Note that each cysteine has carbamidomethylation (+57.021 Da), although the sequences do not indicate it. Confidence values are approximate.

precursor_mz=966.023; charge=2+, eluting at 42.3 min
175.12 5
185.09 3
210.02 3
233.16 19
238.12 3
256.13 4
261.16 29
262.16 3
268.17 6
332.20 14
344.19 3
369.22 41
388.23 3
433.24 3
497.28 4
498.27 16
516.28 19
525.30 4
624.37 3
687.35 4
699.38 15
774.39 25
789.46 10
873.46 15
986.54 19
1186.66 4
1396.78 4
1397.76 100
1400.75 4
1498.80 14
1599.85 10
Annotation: 1397.76 (y12), 369.22 (y3), 261.16 (b2), 774.39 (y6), 233.16 (a2), 986.54 (y8), 516.28 (b5-H2O), 699.38 (y12^2+), 873.46 (y7), 1498.80 (y13), 332.20 (b3), 1599.85 (y14), 175.12 (y1), 1186.66 (y10), 497.28 (y4), 687.35 (y5), 525.30 (int(PNSLL)), 433.24 (b4), 624.37 (int(PNSLLV))
Assignment: FLATTPNSLLVSW(+3.99)QPPR, 90%
Molecular formula: C89H139N23O25 | Intensity explained: 85% | Protein match: Fibronectin (FN1, P02751) | Residues: 2002-2018 | Precursor neutral mass: 1930.031 Da | Stretches of unproven order: F1-L2, P6-N7, S8-L9

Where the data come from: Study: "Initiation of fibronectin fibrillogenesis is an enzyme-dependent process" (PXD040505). In terms of species, the sample is from Homo sapiens. The proteins underwent trypsin digestion. Fragment ions were generated by HCD.